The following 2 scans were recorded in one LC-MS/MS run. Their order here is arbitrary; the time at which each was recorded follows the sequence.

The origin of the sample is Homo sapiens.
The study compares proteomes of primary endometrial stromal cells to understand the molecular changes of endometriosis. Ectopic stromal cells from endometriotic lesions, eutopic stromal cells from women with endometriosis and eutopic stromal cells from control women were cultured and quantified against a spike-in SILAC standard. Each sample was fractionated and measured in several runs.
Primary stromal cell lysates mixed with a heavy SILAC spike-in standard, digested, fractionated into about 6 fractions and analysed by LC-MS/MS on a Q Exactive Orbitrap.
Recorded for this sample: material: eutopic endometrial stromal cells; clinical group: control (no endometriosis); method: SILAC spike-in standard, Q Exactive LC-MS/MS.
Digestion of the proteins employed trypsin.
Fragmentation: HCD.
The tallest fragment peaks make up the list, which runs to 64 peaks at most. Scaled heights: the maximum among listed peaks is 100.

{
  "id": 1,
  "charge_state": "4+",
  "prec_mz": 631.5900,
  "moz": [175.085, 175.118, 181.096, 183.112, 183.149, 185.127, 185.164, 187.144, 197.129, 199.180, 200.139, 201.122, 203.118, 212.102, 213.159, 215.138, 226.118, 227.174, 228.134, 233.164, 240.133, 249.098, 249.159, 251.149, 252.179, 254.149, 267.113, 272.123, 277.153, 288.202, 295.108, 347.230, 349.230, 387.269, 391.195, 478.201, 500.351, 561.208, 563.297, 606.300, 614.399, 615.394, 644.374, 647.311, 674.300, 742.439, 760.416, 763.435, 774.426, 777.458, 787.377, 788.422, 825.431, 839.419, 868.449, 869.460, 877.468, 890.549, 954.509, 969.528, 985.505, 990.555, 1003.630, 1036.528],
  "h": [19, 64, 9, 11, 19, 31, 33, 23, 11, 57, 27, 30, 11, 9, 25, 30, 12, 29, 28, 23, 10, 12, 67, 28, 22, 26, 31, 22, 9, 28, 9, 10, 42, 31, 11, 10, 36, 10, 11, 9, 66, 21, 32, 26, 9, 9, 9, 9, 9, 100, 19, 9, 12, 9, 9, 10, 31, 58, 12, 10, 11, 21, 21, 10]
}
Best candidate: M[Oxidation]FEHLLQKPNEHILYNLVLR, probability 0.90
Peak annotations: 175.118 y(1) +R, 288.202 y(2) +L, 387.269 y(3) +V, 500.351 y(4) +L, 614.399 y(5) +N, 777.458 y(6) +Y, 890.549 y(7) +L, 1003.630 y(8) +I, 295.108 b(2) +M[Oxidation]F, 561.208 b(4) +EH, 674.300 b(5) +L, 787.377 b(6) +L, 267.113 a(2), 391.195 internal-LYN, 478.201 internal-PNEH
RT (min): 206.8

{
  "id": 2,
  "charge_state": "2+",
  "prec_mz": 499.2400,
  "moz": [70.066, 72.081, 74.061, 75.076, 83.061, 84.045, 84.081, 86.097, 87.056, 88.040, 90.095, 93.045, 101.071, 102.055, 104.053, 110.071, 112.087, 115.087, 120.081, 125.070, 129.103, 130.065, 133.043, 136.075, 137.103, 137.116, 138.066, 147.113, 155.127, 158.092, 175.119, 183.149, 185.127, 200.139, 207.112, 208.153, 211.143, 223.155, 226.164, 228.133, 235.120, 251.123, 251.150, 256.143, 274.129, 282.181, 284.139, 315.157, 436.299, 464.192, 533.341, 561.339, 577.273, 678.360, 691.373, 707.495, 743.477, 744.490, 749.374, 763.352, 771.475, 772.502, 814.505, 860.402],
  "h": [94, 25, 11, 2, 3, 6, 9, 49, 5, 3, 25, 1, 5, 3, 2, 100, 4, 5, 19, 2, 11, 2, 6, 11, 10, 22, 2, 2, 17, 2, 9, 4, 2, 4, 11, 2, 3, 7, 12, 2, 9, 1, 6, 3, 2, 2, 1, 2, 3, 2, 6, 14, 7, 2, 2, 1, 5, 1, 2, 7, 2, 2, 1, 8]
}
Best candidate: HPWIC[Carbamidomethyl]Q[Deamidated]R, probability 0.90
Peak annotations: 175.119 y(1) +R, 464.192 y(3) +C[Carbamidomethyl]Q[Deamidated], 577.273 y(4) +I, 763.352 y(5) +W, 860.402 y(6) +P, 235.120 b(2) +HP, 158.092 y(1)-17, 256.143 internal-PW-28, 284.139 internal-PW, 70.066 imm P, 86.097 imm L/I, 110.071 imm H, 112.087 imm R-17, 133.043 imm C(cam)
RT (min): 82.6